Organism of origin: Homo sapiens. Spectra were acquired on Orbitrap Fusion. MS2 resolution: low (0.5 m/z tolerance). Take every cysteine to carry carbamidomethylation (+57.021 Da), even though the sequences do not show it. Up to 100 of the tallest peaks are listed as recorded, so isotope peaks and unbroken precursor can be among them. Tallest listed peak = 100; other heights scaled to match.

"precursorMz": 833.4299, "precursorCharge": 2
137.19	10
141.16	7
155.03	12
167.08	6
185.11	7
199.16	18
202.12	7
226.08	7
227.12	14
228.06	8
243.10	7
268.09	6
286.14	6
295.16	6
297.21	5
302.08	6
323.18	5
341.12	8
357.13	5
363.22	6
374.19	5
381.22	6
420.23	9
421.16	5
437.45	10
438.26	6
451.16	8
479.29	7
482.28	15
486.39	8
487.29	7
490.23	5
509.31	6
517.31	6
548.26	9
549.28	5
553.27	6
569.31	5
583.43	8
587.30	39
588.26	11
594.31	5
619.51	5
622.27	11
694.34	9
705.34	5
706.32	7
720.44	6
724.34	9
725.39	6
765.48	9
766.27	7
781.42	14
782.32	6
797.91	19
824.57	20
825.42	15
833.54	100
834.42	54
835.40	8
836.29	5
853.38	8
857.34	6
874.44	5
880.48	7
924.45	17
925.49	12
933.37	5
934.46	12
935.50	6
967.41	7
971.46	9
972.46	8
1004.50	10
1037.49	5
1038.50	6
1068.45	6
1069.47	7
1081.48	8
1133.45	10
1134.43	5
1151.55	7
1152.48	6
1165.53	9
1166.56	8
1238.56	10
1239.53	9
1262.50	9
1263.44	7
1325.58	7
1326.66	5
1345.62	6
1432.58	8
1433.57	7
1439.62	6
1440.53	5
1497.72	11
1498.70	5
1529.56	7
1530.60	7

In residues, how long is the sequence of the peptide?
The peptide has 15 residues.

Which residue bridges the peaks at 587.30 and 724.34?
Difference 137.04, in line with histidine (H) (residue mass 137.06).

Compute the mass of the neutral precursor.
1664.845 Da. Working: subtract the proton mass 1.00728 from the m/z, then multiply by 2.

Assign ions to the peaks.
y(1) +K[Label:13C(6)15N(2)] = 155.03, y(2) +M = 286.14, y(4) +GF = 490.23, y(5) +P = 587.30, y(6) +H = 724.34, y(7) +E = 853.38, y(8) +A = 924.45, y(9) +I = 1037.49, y(10) +N = 1151.55, y(11) +S = 1238.56, y(12) +S = 1325.58, y(13) +N = 1439.62, y(13)++ = 720.44, b(2) +LL = 227.12, b(3) +N = 341.12, y(2)-H2O = 268.09, y(5)-H2O = 569.31, y(6)-H2O = 706.32, b(3)-H2O = 323.18, a(2) = 199.16, parent-H2O++ = 824.57, y(5) isotope = 588.26, y(8) isotope = 925.49, y(10) isotope = 1152.48, y(11) isotope = 1239.53, y(12) isotope = 1326.66, y(13) isotope = 1440.53

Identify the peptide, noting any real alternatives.
LLNSSNIAEHPGFMK[Label:13C(6)15N(2)], 99%